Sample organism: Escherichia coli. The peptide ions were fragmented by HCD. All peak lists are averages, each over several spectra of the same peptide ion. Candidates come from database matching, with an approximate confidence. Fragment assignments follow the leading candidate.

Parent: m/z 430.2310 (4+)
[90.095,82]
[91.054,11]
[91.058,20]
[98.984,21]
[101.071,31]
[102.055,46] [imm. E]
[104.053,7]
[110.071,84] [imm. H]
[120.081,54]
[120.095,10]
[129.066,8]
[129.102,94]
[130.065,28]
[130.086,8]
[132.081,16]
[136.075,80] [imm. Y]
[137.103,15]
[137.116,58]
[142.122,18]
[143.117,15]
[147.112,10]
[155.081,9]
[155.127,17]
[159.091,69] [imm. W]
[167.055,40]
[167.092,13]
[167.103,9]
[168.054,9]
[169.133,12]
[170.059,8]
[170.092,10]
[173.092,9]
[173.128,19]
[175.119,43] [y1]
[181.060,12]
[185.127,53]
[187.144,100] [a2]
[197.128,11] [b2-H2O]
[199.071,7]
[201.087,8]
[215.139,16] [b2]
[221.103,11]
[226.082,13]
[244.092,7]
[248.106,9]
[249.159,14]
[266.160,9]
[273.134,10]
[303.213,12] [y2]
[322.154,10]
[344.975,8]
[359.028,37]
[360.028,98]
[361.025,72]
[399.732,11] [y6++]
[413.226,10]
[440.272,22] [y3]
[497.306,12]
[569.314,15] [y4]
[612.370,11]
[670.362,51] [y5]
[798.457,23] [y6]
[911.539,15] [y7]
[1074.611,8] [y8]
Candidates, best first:
* TIENWYLKTEHKR | firm
Mods: none | Calculated mass: 1716.8948 Da | Share of listed intensity explained: 36% | Cleavages seen: 9 of 12 | Protein match: NH(3)-dependent NAD(+) synthetase (nadE, P18843) | Residues: 250-262 | Protein's organism: Escherichia coli